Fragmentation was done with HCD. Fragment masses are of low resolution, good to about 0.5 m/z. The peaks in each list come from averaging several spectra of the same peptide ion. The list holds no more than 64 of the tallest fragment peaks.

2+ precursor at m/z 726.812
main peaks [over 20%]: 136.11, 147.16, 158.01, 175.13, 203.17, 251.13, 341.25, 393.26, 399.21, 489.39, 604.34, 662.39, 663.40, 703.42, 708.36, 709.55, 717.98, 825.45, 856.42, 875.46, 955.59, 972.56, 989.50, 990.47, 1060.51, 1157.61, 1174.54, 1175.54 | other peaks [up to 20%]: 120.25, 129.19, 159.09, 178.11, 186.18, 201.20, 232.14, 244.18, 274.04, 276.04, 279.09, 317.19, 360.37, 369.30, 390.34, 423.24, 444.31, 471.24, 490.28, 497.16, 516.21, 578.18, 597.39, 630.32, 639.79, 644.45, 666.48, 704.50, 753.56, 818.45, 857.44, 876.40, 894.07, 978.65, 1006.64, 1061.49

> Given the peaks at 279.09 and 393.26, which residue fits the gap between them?
It works out to 114.17, which fits asparagine (N) (residue mass 114.04).

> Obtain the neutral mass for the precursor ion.
It is 1451.609 Da, since (m/z − 1.00728) × 2 gives that value.

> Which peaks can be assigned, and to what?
{"175.13": "y(1)", "232.14": "y(2)", "251.13": "a(2)", "279.09": "b(2)", "360.37": "y(3)", "393.26": "b(3)", "489.39": "y(4)", "490.28": "y(4) M+1", "578.18": "b(5)", "604.34": "y(5)", "703.42": "y(6)", "704.50": "y(6) M+1", "717.98": "parent-H2O^2", "818.45": "y(7)", "875.46": "y(8)", "876.40": "y(8) M+1", "989.50": "y(9)", "990.47": "y(9) M+1", "1060.51": "y(10)", "1061.49": "y(10) M+1", "1174.54": "y(11)", "1175.54": "y(11) M+1"}

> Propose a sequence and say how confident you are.
FMNANGDVDEQGR
Confidence: 0.99
Also possible: none in contention

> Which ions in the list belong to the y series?
y1, y2, y3, y4, y5, y6, y7, y8, y9, y10 and y11.